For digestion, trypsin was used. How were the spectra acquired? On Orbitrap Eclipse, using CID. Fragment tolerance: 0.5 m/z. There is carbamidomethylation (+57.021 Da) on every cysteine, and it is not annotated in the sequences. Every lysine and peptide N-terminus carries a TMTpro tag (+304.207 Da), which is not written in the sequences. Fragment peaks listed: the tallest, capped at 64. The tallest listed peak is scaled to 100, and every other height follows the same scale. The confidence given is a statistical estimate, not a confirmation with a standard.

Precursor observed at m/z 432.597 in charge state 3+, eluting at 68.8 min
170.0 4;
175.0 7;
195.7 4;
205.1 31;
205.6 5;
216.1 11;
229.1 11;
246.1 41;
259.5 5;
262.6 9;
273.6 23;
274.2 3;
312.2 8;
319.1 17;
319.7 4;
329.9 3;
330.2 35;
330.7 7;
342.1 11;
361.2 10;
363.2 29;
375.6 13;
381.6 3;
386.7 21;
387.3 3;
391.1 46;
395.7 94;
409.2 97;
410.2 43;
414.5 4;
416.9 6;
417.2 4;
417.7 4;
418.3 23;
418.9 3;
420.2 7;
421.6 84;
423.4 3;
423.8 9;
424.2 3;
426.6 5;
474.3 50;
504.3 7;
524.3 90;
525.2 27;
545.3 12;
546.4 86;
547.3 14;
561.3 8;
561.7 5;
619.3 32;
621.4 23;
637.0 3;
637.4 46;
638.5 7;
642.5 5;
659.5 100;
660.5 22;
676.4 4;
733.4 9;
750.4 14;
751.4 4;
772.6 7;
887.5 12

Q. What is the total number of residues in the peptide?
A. Number of residues: 8.

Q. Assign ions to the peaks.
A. b3 at 659.5 | y3 at 409.2 | y4 at 524.3 | b2 at 546.4 | y5 at 637.4 | y3 2+ at 205.1 | y4 M+1 at 525.2 | b1 at 418.3 | b3 M+1 at 660.5 | b4 2+ at 386.7 | y5 2+ at 319.1 | b2 M+1 at 547.3 | y6 at 750.4 | y6 2+ at 375.6 | b5 at 887.5 | y4 2+ at 262.6 | y2 at 312.2 | b7 2+ at 561.3 | y5 M+1 at 638.5 | b4 at 772.6 | b3-NH3 at 642.5 | y6 M+1 at 751.4

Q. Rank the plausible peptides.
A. LQLLDPHR [99%]

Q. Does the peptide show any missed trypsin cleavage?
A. Count: 0.

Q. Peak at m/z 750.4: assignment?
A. The signal at m/z 750.4 corresponds to y6, namely the last 6 residues (LLDPHR), charge 1+.

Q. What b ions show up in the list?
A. b1, b2, b3, b4, b5 and b7.